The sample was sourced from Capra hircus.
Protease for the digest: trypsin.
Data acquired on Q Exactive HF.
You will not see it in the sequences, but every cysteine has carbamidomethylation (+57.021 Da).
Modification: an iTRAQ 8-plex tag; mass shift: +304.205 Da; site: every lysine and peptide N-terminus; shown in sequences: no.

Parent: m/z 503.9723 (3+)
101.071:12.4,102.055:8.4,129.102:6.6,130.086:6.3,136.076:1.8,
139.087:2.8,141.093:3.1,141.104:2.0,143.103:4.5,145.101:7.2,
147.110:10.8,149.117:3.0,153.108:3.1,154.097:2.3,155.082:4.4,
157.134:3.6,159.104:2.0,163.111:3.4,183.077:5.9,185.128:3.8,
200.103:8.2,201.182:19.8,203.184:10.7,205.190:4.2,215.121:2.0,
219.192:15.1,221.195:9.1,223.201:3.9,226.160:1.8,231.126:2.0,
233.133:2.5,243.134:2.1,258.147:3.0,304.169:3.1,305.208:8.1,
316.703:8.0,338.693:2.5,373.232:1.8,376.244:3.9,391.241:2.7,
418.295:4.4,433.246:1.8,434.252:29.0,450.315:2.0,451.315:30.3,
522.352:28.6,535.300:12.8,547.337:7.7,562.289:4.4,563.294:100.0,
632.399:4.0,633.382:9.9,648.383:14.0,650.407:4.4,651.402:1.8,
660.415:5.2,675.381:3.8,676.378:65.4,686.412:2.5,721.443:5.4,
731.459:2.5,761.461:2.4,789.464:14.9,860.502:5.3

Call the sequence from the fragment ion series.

A neutral mass of 1508.895 Da follows from the precursor at m/z 503.9723 with charge 3+.

In the y series, reading runs from the C-terminus and begins at water plus a proton (19.018):
y1 451.315: +432.297 = K(+304.21)
y2 522.352: +71.037 = A
y3 650.407: +128.055 = Q
y4 721.443: +71.036 = A
Remaining mass between the last y ion and MH+: 788.46 = a gap that this step does not resolve

With a proton (1.007) as the starting point, the b ladder from the N-terminus reads:
b1 434.252: +433.245 = E with the terminal +304.21
b2 563.294: +129.042 = E
b3 676.378: +113.084 = L/I
b4 789.464: +113.086 = L/I
b5 860.502: +71.038 = A
Taking water and the last b ion from MH+ leaves 631.39 = a gap that this step does not resolve

Peptide: EEILAQAK | calculated mass: 1508.902 Da. The ladders do not distinguish L from I.

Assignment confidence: 99%
Assigned peaks:
b2	563.294
b3	676.378
y1	451.315
b1	434.252
y2	522.352
b4	789.464
a3	648.383
a2	535.300
Imm-Q	101.071
y3-NH3	633.382
Imm-E	102.055
int AQ	200.103
whole tag	305.208
y4	721.443
b5	860.502
y3	650.407
y3-H2O	632.399
int LA	185.128
int LA-CO	157.134
a4	761.461
int EI	243.134
y1^2	226.160